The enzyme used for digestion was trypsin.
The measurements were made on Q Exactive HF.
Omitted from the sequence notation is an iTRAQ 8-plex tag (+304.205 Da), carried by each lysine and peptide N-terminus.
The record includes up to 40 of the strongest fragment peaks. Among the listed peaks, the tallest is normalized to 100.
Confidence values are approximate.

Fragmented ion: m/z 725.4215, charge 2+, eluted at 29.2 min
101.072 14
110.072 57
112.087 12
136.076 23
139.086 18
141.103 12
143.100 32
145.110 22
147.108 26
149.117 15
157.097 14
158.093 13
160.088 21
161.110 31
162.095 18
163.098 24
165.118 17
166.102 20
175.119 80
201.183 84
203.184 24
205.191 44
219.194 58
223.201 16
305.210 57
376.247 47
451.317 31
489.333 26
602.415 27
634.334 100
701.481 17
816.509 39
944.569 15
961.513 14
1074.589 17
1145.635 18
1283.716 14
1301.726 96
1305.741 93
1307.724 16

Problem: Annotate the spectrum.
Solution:
175.119,y1
634.334,y5
961.513,y8
1074.589,y9
376.247,b1
489.333,b2
602.415,b3
701.481,b4
816.509,b5
944.569,b6
158.093,y1-NH3
101.072,imm(Q)
112.087,imm(R-NH3)
305.210,cleaved tag

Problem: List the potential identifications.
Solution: ALIVDQLSMR - 99%

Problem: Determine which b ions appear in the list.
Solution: b1, b2, b3, b4, b5 and b6.